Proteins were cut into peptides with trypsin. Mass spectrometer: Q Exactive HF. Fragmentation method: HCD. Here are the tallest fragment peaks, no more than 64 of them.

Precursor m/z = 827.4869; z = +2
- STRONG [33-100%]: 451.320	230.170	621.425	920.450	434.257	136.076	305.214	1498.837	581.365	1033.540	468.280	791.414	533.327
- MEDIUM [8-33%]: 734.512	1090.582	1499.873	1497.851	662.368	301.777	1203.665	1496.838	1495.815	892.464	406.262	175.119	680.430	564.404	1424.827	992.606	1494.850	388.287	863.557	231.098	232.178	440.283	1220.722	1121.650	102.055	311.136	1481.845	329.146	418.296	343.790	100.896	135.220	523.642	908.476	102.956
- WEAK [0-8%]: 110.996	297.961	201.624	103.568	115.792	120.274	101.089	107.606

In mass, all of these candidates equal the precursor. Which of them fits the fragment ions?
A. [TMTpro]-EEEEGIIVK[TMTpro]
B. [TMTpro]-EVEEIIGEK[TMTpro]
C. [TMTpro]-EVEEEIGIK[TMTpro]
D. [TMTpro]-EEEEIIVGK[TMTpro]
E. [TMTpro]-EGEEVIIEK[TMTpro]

C, that is, [TMTpro]-EVEEEIGIK[TMTpro]. In terms of matched b and y ions, the counts are 4 for A, 10 for B, 15 for C, 4 for D and 4 for E.

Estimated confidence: 90%
Fragment ions:
imm. E: 102.055
intact tag: 305.214
a1: 406.262
b1: 434.257
y1: 451.320
b2: 533.327
y2: 564.404
y3: 621.425
b3: 662.368
y4: 734.512
b4: 791.414
y5: 863.557
a5: 892.464
b5: 920.450
y6: 992.606
b6: 1033.540
y7: 1121.650
b8: 1203.665
y8: 1220.722